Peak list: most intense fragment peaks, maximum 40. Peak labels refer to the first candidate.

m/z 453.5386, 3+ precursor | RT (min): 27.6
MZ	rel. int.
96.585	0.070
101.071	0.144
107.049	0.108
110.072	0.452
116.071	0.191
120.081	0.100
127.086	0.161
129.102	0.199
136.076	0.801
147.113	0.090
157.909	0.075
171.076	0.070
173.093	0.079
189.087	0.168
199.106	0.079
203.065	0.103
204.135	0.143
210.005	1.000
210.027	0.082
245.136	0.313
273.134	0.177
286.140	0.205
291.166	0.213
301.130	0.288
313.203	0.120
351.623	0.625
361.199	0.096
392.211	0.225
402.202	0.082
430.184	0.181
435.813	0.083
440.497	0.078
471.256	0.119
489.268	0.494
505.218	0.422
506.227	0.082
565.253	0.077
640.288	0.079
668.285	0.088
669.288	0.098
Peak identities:
mz,ion
136.08,immonium Y
489.27,y5
110.07,immonium H
505.22,b4
245.14,y5^2
301.13,b2
392.21,y4
291.17,y3
286.14,internal PTS
129.10,y1-18
430.18,b3-18
273.13,a2
189.09,internal TS
204.14,y2
471.26,y5-18
203.07,internal SD
120.08,immonium F
147.11,y1
668.29,b5
640.29,a5
199.11,internal PT
171.08,internal TS-18
Leading candidate: HYFGYSDPTSGK (confident)
Formula: C62H83N15O20
Calculated monoisotopic mass: 1357.5939 Da
Intensity explained: 61%
Cleavages seen: 8 of 11
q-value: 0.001
Source protein: Lysosomal beta glucosidase (gluA, Q23892)
Protein positions: 284-295
Protein's organism: Dictyostelium discoideum
Order taken from the database: H1-Y2, F3-G4, S6-D7

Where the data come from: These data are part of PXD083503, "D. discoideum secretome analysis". The sample derives from Dictyostelium discoideum. Sample conditions: material: culture supernatant (secretome); treatment: starvation; time: 6 h; medium: phosphate buffer-sorbitol with 100 µM CaCl2. Proteolytic enzyme: trypsin. Mass spectrometer used: Q Exactive.